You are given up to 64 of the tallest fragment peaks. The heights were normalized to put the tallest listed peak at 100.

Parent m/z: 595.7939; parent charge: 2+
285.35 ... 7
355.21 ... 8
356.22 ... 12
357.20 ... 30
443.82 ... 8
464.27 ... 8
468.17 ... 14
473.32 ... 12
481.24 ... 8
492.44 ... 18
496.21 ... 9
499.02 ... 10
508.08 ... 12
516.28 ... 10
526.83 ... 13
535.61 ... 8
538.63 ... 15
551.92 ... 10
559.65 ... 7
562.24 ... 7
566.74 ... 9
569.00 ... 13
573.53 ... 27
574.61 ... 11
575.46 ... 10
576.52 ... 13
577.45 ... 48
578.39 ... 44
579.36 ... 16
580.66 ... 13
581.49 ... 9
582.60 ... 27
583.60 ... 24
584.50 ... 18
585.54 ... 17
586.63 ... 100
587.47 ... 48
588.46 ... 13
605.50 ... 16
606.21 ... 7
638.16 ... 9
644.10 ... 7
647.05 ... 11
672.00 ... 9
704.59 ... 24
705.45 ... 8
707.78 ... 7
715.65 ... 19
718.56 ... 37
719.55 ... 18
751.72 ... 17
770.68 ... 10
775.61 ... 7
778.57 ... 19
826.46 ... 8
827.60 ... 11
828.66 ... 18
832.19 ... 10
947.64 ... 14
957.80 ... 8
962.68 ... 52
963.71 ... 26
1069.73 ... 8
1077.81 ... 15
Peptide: IDDELEIESK (prob. 99%)
PTMs: none; Formula: C50H83N11O22; Precursor mass error: +1.5 ppm; Bond coverage: 7 of 9; Order not shown by the fragments: D3-E4, S9-K10
Labelled peaks: b4+ = 473.32; b5+ = 586.63; y5+ = 605.50; b6+ = 715.65; y6+ = 718.56; y6+ 13C = 719.55; b7+ = 828.66; b8+ = 957.80; y8+ = 962.68; y8+ 13C = 963.71; y9+ = 1077.81

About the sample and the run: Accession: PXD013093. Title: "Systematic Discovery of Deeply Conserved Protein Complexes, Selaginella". Sample from Selaginella moellendorffii. The sample: run type: fraction series; material: green tissue; extract: native protein extract, size exclusion chromatography; fraction: SEC fraction 33. Protease for the digest: trypsin. Which instrument? Orbitrap Fusion Lumos. The fragment scans are low resolution (about ±0.5 m/z).